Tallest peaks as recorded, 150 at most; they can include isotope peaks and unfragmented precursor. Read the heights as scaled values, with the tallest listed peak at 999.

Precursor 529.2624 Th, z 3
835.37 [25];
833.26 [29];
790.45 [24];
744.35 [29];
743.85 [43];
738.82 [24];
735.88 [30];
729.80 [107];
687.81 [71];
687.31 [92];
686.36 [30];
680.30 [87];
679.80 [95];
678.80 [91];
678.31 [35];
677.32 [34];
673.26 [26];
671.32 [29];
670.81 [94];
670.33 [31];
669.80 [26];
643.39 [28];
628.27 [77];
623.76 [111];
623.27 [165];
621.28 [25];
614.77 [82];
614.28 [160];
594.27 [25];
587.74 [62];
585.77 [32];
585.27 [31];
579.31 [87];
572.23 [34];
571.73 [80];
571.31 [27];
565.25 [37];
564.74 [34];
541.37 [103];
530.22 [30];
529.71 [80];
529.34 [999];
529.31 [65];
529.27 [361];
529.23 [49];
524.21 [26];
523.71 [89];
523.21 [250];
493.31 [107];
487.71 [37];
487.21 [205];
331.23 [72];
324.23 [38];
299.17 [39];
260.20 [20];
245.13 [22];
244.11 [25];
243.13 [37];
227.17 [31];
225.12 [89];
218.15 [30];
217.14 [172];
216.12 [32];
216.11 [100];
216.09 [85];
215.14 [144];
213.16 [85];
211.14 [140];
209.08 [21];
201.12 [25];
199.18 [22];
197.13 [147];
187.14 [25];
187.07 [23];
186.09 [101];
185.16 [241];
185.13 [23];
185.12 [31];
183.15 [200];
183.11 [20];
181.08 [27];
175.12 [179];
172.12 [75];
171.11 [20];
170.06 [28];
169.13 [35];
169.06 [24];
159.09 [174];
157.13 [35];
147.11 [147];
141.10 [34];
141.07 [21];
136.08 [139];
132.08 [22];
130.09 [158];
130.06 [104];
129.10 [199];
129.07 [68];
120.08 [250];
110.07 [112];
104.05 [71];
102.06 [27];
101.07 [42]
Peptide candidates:
1. VIWGSYWDPLLAK + a calcium ion in place of two protons (+37.947 Da) (site open) (prob. 45%)
2. VLWGSYWDPLLAK, carrying a calcium ion in place of two protons (+37.947 Da) at an undetermined site (prob. 45%)
Leucine and isoleucine cannot be told apart here.
Precursor neutral mass: 1584.765 Da
Fragment matches, assuming the first: y(1)-H2O (129.10) | y(1)-NH3 (130.09) | Y immonium (136.08) | y(1) (147.11) | W immonium (159.09) | a(2) (185.16) | y(2)-NH3 (201.12) | b(2) (213.16) | y(2) (218.15) | internal PLL (324.23) | y(3) (331.23) | y(5) (541.37) | y(10)-H2O++ (585.27) | y(10)-NH3++ (585.77) | y(10)++ (594.27) | y(6)-NH3 (677.32) | y(11)-H2O++ (678.31) | y(11)-NH3++ (678.80) | y(11)++ (687.31) | y(11)++ isotope (687.81) | y(12)++ (743.85) | y(12)++ isotope (744.35)

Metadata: The sample: organism: microbial mat metagenome (Epsilon- and Gammaproteobacteria); material: filamentous microbial biofilm; setting: shallow-water marine gas vent, about 3 m depth; extract: total protein, Laemmli buffer and urea, in-gel trypsin digest; method: label-free nanoLC-MS/MS, C18, Q Exactive HF, data-dependent acquisition. For digestion, trypsin was used.